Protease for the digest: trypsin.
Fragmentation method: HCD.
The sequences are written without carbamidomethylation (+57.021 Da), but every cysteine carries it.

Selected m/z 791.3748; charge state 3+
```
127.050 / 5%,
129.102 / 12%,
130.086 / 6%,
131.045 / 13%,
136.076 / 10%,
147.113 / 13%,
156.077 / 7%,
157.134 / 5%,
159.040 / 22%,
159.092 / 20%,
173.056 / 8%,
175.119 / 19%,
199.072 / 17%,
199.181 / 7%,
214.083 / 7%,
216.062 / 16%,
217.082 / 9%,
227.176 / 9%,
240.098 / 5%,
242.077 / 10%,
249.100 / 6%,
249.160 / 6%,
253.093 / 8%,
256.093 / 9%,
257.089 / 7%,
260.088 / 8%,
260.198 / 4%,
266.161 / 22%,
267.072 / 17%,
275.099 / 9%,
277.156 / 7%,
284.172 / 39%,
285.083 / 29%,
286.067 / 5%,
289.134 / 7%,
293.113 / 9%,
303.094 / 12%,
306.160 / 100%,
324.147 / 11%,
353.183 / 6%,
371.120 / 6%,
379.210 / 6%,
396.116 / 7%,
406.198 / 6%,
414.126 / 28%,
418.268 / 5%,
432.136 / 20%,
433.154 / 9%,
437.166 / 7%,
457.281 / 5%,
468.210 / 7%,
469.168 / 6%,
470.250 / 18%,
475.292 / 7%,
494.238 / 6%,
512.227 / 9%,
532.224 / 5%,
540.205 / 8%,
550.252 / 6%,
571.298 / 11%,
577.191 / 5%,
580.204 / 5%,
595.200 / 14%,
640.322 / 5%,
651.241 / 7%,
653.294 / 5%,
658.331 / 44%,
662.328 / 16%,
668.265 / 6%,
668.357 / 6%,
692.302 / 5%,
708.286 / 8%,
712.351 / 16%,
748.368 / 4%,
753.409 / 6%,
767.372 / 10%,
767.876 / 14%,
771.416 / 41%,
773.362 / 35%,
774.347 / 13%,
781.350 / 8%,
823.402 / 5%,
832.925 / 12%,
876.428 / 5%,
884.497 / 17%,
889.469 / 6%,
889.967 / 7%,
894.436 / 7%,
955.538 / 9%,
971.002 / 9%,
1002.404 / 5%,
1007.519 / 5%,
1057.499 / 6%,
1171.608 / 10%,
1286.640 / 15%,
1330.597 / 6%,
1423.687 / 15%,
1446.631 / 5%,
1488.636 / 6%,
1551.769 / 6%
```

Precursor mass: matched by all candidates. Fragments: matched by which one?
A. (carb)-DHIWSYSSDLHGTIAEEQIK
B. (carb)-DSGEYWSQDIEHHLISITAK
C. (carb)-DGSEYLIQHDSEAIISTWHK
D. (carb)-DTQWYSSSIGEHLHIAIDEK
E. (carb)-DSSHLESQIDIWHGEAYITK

C
b and y ion matches: 3 for A, 7 for B, 23 for C, 4 for D and 2 for E.

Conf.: very strong
Ions assigned:
y5: 658.331
y6: 771.416
y2: 284.172
b3-H2O: 285.083
b4-H2O: 414.126
y2-H2O: 266.161
b1: 159.040
imm. W: 159.092
b4: 432.136
y3: 470.250
y7: 884.497
int. SE-H2O: 199.072
y12^2: 712.351
b2: 216.062
y12: 1423.687
y11: 1286.640
b5: 595.200
y13-NH3^2: 767.876
y1: 147.113
a1: 131.045
y1-H2O: 129.102
y14^2: 832.925
b3: 303.094
int. WH: 324.147
y4: 571.298
imm. Y: 136.076
y10: 1171.608
y13-H2O^2: 767.372
int. LI: 227.176
y8: 955.538
y16^2: 971.002
int. EY: 293.113
a3: 275.099
int. SE: 217.082
int. STWH: 512.227
int. HD: 253.093
b6: 708.286
y15^2 iso1: 889.967
int. YL: 277.156
int. LI-CO: 199.181
int. GSEY: 437.166
int. IQHD: 494.238
b13: 1488.636
int. YL-CO: 249.160
y1-NH3: 130.086
int. EYL: 406.198
int. HDSE: 469.168
y15^2: 889.469
int. IQH: 379.210
y13: 1551.769
y6-H2O: 753.409
y5-H2O: 640.322
b5-H2O: 577.191